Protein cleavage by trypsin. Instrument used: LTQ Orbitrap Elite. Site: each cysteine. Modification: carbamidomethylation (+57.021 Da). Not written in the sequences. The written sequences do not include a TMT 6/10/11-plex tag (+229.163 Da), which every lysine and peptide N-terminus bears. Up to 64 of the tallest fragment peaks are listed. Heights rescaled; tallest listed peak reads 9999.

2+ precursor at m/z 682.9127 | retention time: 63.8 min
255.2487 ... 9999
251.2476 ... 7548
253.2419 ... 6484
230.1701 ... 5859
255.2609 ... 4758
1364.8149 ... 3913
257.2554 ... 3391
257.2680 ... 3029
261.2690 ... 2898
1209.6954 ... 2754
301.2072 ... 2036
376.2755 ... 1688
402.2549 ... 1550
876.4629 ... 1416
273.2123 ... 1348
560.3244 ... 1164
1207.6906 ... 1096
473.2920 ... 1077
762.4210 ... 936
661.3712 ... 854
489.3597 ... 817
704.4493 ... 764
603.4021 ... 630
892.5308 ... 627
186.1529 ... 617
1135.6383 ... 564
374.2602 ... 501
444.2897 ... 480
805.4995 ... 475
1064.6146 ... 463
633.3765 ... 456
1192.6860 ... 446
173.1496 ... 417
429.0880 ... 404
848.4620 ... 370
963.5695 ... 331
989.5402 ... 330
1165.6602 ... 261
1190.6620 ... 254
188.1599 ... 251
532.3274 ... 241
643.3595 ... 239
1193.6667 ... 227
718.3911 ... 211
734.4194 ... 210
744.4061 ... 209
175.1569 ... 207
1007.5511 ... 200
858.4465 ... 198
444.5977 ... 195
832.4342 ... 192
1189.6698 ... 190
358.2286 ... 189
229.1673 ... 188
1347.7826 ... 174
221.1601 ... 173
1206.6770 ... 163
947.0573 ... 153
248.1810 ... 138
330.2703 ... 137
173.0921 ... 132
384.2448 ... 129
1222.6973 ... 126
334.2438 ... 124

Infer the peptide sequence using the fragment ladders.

The 2+ precursor at m/z 682.9127 corresponds to a neutral mass of 1363.811 Da.

y series read C-terminus first; origin at water plus a proton (19.018):
y1 376.2755: +357.2577 = K(+229.16)
y2 489.3597: +113.0842 = L/I
y3 603.4021: +114.0424 = N
y4 704.4493: +101.0472 = T
y5 805.4995: +101.0502 = T
y6 892.5308: +87.0313 = S
y7 963.5695: +71.0387 = A
y8 1064.6146: +101.0451 = T
The last y ion falls 300.20 short of MH+, which corresponds to A with the terminal +229.16

b ions in order from the N-terminus, measured from a proton (1.007):
b1 301.2072: +300.1999 = A with the terminal +229.16
b2 402.2549: +101.0477 = T
b3 473.2920: +71.0371 = A
b4 560.3244: +87.0324 = S
b5 661.3712: +101.0468 = T
b6 762.4210: +101.0498 = T
b7 876.4629: +114.0419 = N
b8 989.5402: +113.0773 = L/I
MH+ minus water minus the last b ion: 357.27 = K(+229.16)

The match is the peptide ATASTTNLK. Its calculated mass is 1363.808 Da. Note that the steps do not separate L from I.

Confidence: 0.99
Fragment matches:
tag ion: 230.1701
a1+: 273.2123
b1+: 301.2072
a2+: 374.2602
y1+: 376.2755
b2-H2O+: 384.2448
b2+: 402.2549
b3+: 473.2920
y2+: 489.3597
a4+: 532.3274
b4+: 560.3244
y3+: 603.4021
a5+: 633.3765
b5-H2O+: 643.3595
b5+: 661.3712
y4+: 704.4493
a6+: 734.4194
b6-H2O+: 744.4061
b6+: 762.4210
y5+: 805.4995
a7+: 848.4620
b7-H2O+: 858.4465
b7+: 876.4629
y6+: 892.5308
y7+: 963.5695
b8+: 989.5402
y8+: 1064.6146
precursor+: 1364.8149